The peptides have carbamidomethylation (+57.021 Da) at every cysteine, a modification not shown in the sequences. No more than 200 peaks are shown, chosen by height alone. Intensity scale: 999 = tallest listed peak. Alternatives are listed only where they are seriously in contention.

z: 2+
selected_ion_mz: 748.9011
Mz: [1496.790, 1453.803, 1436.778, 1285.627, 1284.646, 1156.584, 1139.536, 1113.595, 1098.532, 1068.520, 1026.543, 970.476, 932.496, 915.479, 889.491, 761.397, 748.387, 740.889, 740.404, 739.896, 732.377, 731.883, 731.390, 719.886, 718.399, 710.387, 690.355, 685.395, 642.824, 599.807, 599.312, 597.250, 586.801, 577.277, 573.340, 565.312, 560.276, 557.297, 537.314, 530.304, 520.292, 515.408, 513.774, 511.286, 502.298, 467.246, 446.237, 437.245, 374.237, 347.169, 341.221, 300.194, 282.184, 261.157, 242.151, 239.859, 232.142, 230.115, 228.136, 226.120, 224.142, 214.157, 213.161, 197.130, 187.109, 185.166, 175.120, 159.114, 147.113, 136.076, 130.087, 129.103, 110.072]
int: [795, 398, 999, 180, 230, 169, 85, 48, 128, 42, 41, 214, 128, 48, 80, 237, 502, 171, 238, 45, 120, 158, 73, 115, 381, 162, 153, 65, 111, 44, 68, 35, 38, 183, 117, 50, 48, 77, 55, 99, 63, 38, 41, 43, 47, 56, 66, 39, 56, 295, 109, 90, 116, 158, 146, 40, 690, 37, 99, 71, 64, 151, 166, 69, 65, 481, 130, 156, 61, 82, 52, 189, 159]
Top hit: VISVQEMHAQINK
Probability: 99%
Mods: none; Formula: C64H109N19O20S; Calculated mass: 1495.7817 Da; Mass error: +4.0 ppm; Share of listed intensity explained: 33%; Bond coverage: 10 of 12; Precursor neutral mass: 1495.788 Da
Peak identities: 147.113 (y1 +K) | 261.157 (y2 +N) | 374.237 (y3 +I) | 502.298 (y4 +Q) | 573.340 (y5 +A) | 710.387 (y6 +H) | 970.476 (y8 +EM) | 1098.532 (y9 +Q) | 599.312 (y10++ +V) | 1284.646 (y11 +S) | 642.824 (y11++) | 213.161 (b2 +VI) | 300.194 (b3 +S) | 129.103 (y1-H2O) | 130.087 (y1-NH3) | 690.355 (y12-H2O++) | 282.184 (b3-H2O) | 185.166 (a2) | 739.896 (precursor-H2O++) | 1496.790 (precursor) | 110.072 (H immonium)

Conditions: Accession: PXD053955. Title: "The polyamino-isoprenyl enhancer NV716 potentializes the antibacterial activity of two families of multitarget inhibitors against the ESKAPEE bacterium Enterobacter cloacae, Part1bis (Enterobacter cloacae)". Source species: Enterobacter cloacae. Conditions of this sample: strain: ATCC 23355; material: cell lysate; extract: streptavidin enrichment of click-labelled proteins. Proteins were subjected to digestion with trypsin. Spectrometer: Q Exactive Plus. Where isotope peaks gave a fragment's charge, it was converted to its singly charged m/z.